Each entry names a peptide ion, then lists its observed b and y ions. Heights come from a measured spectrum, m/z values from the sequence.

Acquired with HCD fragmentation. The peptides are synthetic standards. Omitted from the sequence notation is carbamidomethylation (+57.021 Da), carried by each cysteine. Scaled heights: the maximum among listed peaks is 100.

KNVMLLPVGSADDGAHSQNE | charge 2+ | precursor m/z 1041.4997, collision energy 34
148.060: 9 (y1)
243.145: 42 (b2)
262.103: 17 (y2)
342.214: 63 (b3)
390.162: 6 (y3)
473.254: 47 (b4)
477.194: 7 (y4)
586.338: 100 (b5)
614.253: 97 (y5)
685.290: 9 (y6)
699.422: 93 (b6)
742.311: 79 (y7)
857.338: 26 (y8)
895.543: 4 (b8)
972.365: 11 (y9)
977.452: 5 (y19++)
1043.402: 13 (y10)
1130.434: 9 (y11)
1187.456: 28 (y12)
1286.524: 6 (y13)
1383.577: 58 (y14)
1496.661: 4 (y15)

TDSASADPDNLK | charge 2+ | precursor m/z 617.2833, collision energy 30
147.113: 5 (y1)
217.082: 49 (b2)
260.197: 3 (y2)
304.114: 20 (b3)
351.177: 1 (y6++)
374.240: 8 (y3)
375.151: 5 (b4)
430.211: 2 (y8++)
462.183: 3 (b5)
465.730: 1 (y9++)
489.267: 2 (y4)
509.246: 1 (y10++)
533.220: 1 (b6)
586.320: 100 (y5)
648.247: 2 (b7)
701.346: 27 (y6)
772.384: 26 (y7)
859.416: 63 (y8)
930.453: 19 (y9)
1017.485: 31 (y10)
1132.512: 3 (y11)

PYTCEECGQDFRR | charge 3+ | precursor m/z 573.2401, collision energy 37
175.119: 100 (y1)
239.648: 11 (y3++)
261.123: 22 (b2)
469.717: 12 (y7++)
478.288: 16 (y3)
534.238: 19 (y8++)
598.759: 17 (y9++)
678.775: 30 (y10++)
729.298: 77 (y11++)
810.830: 78 (y12++)

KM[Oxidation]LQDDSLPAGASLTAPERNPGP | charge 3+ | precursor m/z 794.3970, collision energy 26
116.071: 6 (y1)
173.092: 2 (y2)
270.145: 11 (y3)
383.696: 20 (y7++)
384.188: 8 (y4)
419.214: 4 (y8++)
469.738: 1 (y9++)
517.280: 3 (b4)
522.755: 3 (b9++)
540.289: 3 (y5)
558.274: 3 (b10++)
586.784: 9 (b11++)
622.303: 12 (b12++)
632.307: 2 (b5)
665.819: 7 (b13++)
669.331: 4 (y6)
669.344: 4 (y14++)
717.870: 6 (y15++)
722.361: 3 (b14++)
747.334: 2 (b6)
766.384: 100 (y7)
772.885: 9 (b15++)
808.403: 3 (b16++)
834.366: 2 (b7)
837.421: 23 (y8)
921.451: 2 (b18++)
938.469: 34 (y9)
947.450: 29 (b8)
1051.553: 4 (y10)
1056.523: 14 (b20++)
1115.540: 5 (b10)
1133.560: 6 (b22++)
1138.585: 4 (y11)
1243.599: 3 (b12)

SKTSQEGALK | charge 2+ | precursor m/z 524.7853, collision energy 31
147.113: 61 (y1)
216.134: 52 (b2)
260.197: 7 (y2)
317.182: 8 (b3)
388.255: 8 (y4)
481.269: 10 (y9++)
517.298: 6 (y5)
732.389: 29 (y7)
789.374: 8 (b8)
833.436: 100 (y8)
902.458: 38 (b9)

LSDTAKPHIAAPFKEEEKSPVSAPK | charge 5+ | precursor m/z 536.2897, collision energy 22
147.113: 1 (y1)
201.123: 7 (b2)
244.166: 1 (y2)
299.682: 2 (y6++)
316.150: 1 (b3)
343.198: 1 (y7++)
402.235: 1 (y4)
425.725: 1 (b8++)
471.766: 1 (y9++)
482.267: 1 (b9++)
517.785: 1 (b10++)
524.947: 1 (y14+++)
536.288: 100 (y10++)
536.291: 100 (b15+++)
553.304: 1 (b11++)
572.305: 1 (y16+++)
579.305: 1 (b16+++)
600.809: 1 (y11++)
610.000: 1 (y17+++)
616.330: 2 (b6)
622.320: 1 (b17+++)
665.018: 2 (b18+++)
675.364: 1 (b13++)
685.388: 1 (y7)
694.029: 1 (b19+++)
786.917: 1 (y14++)
822.436: 1 (y15++)
857.954: 1 (y16++)

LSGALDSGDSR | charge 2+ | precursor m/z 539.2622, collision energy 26
175.119: 1 (y1)
201.123: 40 (b2)
258.145: 16 (b3)
262.151: 29 (y2)
329.182: 46 (b4)
375.175: 10 (y7++)
377.178: 1 (y3)
410.693: 1 (y8++)
434.199: 12 (y4)
439.204: 10 (y9++)
442.266: 13 (b5)
482.720: 21 (y10++)
521.231: 42 (y5)
557.293: 5 (b6)
636.258: 100 (y6)
749.342: 78 (y7)
816.373: 6 (b9)
820.380: 16 (y8)
877.401: 99 (y9)
964.433: 57 (y10)

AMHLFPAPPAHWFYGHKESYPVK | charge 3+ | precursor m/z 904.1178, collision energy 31
147.113: 12 (y1)
340.144: 100 (b3)
343.234: 36 (y3)
453.228: 55 (b4)
506.297: 7 (y4)
600.296: 40 (b5)
971.984: 92 (y16++)
1007.502: 10 (y17++)
1033.529: 7 (b10)
1044.547: 13 (y9)
1056.029: 53 (y18++)
1129.563: 38 (y19++)
1186.105: 10 (y20++)
1207.611: 10 (y10)
1282.620: 20 (b22++)
1354.679: 25 (y11)
1540.758: 6 (y12)
1845.907: 6 (y15)

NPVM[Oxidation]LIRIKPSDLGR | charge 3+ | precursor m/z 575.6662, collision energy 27
175.119: 5 (y1)
212.103: 12 (b2)
311.171: 17 (b3)
322.672: 24 (y6++)
345.224: 22 (y3)
386.719: 2 (y7++)
420.742: 8 (b7++)
443.261: 1 (y8++)
458.207: 5 (b4)
460.251: 5 (y4)
477.284: 3 (b8++)
521.312: 12 (y9++)
541.331: 53 (b9++)
547.283: 7 (y5)
571.291: 3 (b5)
577.854: 13 (y10++)
589.858: 2 (b10++)
634.396: 17 (y11++)
644.336: 100 (y6)
684.375: 2 (b6)
690.887: 10 (b12++)
707.914: 51 (y12++)
757.448: 29 (y13++)
805.974: 8 (y14++)
840.476: 1 (b7)
885.515: 2 (y8)
953.560: 4 (b8)
1081.655: 3 (b9)

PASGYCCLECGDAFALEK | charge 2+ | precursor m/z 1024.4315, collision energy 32
147.113: 62 (y1)
169.097: 85 (b2)
256.129: 65 (b3)
276.155: 70 (y2)
313.151: 44 (b4)
389.239: 75 (y3)
460.277: 100 (y4)
476.214: 53 (b5)
607.345: 54 (y5)
636.245: 33 (b6)
678.382: 65 (y6)
793.409: 16 (y7)
796.275: 25 (b7)
850.430: 43 (y8)
909.359: 31 (b8)
1010.461: 65 (y9)
1038.402: 38 (b9)
1139.504: 55 (y10)
1252.588: 24 (y11)
1370.481: 17 (b12)
1412.618: 29 (y12)
1441.518: 21 (b13)
1572.649: 27 (y13)